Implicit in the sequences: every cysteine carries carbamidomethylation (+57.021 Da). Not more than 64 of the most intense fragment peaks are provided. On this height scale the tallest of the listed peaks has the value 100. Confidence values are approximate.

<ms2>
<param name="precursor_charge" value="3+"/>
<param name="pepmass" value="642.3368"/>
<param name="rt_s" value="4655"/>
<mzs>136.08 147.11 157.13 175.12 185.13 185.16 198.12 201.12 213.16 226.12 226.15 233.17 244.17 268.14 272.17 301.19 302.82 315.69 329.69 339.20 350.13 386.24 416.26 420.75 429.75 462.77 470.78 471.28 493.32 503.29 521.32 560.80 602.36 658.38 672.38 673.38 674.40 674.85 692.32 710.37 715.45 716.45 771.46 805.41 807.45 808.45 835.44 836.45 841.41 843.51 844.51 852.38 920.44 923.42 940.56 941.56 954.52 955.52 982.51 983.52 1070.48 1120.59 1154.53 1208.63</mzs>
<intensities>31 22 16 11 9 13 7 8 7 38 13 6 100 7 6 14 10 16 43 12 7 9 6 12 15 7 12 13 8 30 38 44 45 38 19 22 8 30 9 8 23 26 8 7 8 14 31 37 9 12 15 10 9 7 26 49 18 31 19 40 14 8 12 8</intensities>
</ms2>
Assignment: [Delta:H(2)C(2)]-QRPIHLSFDIDAFDPK - fair, 75%; else another sequence or form - speculative, 25%
Neutral mass: 1923.989 Da
Peak identities: y1 at 147.11; y2-18 at 226.15; y2 at 244.17; b5^2 at 329.69; internal SFD at 350.13; b6^2 at 386.24; b7-18^2 at 420.75; b7^2 at 429.75; a4 at 493.32; b4 at 521.32; b9^2 at 560.80; b5 at 658.38; b11^2 at 674.85; y6 at 692.32; b12^2 at 710.37; b6 at 771.46; y7 at 805.41; b14^2 at 841.41; y8 at 920.44; b9 at 1120.59; y10 at 1154.53

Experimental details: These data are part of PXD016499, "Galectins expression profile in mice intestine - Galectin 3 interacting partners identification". This one is from Mus musculus. The study asks whether glycolipid- and galectin-driven (GL-Lect) endocytosis operates in mouse intestinal enterocytes. Galectins in jejunum enterocyte lysates were enriched with lactose beads and identified by MS. His-tagged galectin-3 bound to jejunum (versus PBS alone) was pulled down with Ni-NTA to identify its binding partners. Sample details: strain: C57BL/6; material: jejunum enterocytes. Enzyme used for proteolysis: trypsin. Fragmentation was carried out by HCD.